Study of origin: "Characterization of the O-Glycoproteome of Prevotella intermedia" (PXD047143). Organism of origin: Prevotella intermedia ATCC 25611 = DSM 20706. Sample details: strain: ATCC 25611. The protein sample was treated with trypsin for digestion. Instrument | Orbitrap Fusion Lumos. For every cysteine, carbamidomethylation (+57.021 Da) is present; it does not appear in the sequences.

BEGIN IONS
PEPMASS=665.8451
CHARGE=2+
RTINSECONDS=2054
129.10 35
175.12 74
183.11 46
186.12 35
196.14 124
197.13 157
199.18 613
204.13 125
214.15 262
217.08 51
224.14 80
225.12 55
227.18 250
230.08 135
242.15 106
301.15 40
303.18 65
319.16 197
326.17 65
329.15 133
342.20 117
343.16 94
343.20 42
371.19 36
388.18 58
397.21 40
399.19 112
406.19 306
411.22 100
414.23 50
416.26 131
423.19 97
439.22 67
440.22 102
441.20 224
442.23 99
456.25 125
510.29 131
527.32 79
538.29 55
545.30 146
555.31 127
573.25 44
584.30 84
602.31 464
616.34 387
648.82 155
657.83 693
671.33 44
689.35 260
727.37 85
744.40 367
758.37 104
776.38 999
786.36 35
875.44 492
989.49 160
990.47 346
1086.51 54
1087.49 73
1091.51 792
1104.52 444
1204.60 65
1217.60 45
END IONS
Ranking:
1) LLDNVSSPVSN[Deamidated]GK (prob. 99%)
Modifications: deamidation on N11
Elemental formula: C56H95N15O22
Theoretical neutral mass: 1329.6776 Da
Mass error: -1.5 ppm
Explained intensity: 56%
Bonds covered: 10 of 12
Precursor neutral mass: 1329.676 Da
Peak annotations:
129.10  y1-H2O
186.12  y2-H2O
197.13  internal-PV
199.18  a2
204.13  y2
227.18  b2
230.08  internal-DN
301.15  y3-H2O
319.16  y3
329.15  internal-DNV
342.20  b3
343.16  internal-LDN
371.19  internal-VSSP
388.18  y4-H2O
399.19  internal-PVSN[Deamidated]
406.19  y4
439.22  b4-NH3
442.23  internal-LDNV
456.25  b4
527.32  a5
538.29  b5-NH3
555.31  b5
584.30  y6-H2O
602.31  y6
671.33  y7-H2O
689.35  y7
758.37  y8-H2O
776.38  y8
875.44  y9
989.49  y10
1086.51  y11-H2O
1087.49  y11-NH3
1104.52  y11
1217.60  y12